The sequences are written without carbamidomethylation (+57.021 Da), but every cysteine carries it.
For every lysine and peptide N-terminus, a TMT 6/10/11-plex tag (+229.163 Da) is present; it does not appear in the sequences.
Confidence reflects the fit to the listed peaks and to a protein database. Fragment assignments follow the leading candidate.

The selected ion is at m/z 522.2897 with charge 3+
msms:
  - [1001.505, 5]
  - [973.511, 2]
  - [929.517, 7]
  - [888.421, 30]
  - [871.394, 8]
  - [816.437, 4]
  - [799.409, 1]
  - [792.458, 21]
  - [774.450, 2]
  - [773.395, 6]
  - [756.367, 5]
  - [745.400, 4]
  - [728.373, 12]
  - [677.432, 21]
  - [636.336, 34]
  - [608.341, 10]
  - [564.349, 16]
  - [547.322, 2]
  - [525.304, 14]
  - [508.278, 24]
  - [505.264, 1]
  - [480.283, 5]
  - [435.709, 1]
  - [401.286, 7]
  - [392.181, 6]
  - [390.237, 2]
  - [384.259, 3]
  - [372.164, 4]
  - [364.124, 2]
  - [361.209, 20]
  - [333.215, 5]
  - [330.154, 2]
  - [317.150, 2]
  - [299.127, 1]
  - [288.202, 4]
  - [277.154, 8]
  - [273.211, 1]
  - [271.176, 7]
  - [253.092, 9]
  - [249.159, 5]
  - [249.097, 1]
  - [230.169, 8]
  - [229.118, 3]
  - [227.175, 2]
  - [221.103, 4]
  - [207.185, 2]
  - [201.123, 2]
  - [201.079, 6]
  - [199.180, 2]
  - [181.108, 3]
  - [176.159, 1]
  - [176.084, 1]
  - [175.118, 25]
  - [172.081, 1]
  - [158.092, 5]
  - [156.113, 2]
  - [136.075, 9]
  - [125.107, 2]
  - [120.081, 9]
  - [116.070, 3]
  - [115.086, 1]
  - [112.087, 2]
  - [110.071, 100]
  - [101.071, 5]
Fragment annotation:
175.118	y1
288.202	y2
401.286	y3
564.349	y4
677.432	y5
792.458	y6
929.517	y7
361.209	b1
508.278	b2
636.336	b3
773.395	b4
888.421	b5
1001.505	b6
158.092	y1-17
271.176	y2-17
384.259	y3-17
547.322	y4-17
774.450	y6-18
756.367	b4-17
871.394	b5-17
435.709	b5-18^2
333.215	a1
480.283	a2
608.341	a3
745.400	a4
973.511	a6
199.180	int. LL-28
201.123	int. DL-28
227.175	int. LL
229.118	int. DL
249.159	int. LY-28
253.092	int. HD
277.154	int. LY
390.237	int. LYL
392.181	int. DLY
505.264	int. DLYL
101.071	imm Q
110.071	imm H
112.087	imm R-17
120.081	imm F
136.075	imm Y
230.169	tag ion
Possible identities:
- MFQHDLYLLR, very strong
Elemental formula: C70[13C]4H114N17[15N]O17S
Intensity explained: 86%
Bonds covered: 9 of 9
Source protein: BBSome complex member BBS1 (NEMVEDRAFT_v1g186039, A7S5W5)
Protein positions: 442-451
Order not fixed by the main ion series: none

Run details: The sample was taken from Nematostella vectensis. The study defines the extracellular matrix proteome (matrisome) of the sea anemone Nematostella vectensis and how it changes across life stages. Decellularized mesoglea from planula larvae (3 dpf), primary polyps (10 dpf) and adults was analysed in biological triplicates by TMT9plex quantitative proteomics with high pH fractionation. Sample details: material: decellularized mesoglea (extracellular matrix). The digestion used trypsin. Recorded on Q Exactive.